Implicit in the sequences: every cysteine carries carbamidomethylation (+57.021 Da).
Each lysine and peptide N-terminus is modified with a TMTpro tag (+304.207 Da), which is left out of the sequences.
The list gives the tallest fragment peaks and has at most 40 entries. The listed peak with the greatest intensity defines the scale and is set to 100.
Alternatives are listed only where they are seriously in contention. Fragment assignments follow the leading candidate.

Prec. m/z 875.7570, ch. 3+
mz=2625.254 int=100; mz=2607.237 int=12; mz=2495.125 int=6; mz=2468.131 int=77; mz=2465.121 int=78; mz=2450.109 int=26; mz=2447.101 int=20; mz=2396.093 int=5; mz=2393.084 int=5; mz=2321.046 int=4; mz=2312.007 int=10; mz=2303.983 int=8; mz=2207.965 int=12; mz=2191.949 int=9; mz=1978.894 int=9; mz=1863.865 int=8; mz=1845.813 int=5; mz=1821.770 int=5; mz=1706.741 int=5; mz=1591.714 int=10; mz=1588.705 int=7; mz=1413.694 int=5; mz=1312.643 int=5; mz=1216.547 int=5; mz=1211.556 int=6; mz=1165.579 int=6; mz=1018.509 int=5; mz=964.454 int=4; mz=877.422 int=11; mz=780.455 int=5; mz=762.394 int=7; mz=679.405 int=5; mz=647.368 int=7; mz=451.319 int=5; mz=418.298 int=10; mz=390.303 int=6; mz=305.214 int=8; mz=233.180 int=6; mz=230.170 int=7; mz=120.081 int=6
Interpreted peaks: p (2625.254), y17 (2207.965), b5 (877.422), b1 (418.298), y15 (1978.894), tag ion (305.214), y14 (1863.865), b3 (647.368), b4 (762.394), imm. F (120.081), y8 (1165.579), a1 (390.303), y5 (780.455), y1 (451.319), y9 (1312.643), y10 (1413.694), y7 (1018.509), b13 (1845.813), y4 (679.405), b6 (964.454)
Sequence: INDDDSFTTFFSETGNGK with a sodium ion in place of a proton (+21.982 Da) (unlocalised), fairly high, 90%
Precursor neutral mass: 2624.249 Da

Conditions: The origin of the sample is Rattus norvegicus. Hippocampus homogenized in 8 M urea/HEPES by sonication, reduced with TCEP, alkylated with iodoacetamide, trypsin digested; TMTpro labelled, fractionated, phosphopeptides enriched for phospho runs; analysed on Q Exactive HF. The sample: material: hippocampus; time: aged (70 weeks old at start); tmt mix: ethanol gavage and water gavage rats; fraction: 23. Protein cleavage by trypsin. The experiment used Q Exactive HF as its mass spectrometer.